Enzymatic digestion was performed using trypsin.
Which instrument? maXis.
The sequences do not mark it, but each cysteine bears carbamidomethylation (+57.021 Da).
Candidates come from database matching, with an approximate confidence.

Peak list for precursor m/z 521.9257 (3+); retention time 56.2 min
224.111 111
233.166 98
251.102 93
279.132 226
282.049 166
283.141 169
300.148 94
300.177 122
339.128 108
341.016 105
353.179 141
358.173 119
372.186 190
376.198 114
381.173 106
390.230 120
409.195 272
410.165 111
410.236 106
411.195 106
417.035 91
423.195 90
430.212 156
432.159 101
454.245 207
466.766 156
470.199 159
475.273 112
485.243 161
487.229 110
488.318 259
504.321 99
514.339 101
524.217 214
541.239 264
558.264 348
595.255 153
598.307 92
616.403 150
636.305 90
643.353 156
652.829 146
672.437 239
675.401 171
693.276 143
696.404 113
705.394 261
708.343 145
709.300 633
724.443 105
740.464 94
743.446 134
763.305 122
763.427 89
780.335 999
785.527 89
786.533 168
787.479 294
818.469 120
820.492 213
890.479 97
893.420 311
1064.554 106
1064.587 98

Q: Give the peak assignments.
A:
int. TAQA 372.186
y3 409.195
b4-NH3 470.199
b4 487.229
y4 524.217
b5-NH3 541.239
b5 558.264
y5 595.255
y6 709.300
y7-NH3 763.305
y7 780.335
y8 893.420

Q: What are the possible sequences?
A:
#1 WTAQALLANADMMK	99%

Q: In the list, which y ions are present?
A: y3, y4, y5, y6, y7 and y8.

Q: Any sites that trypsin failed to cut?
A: There are none.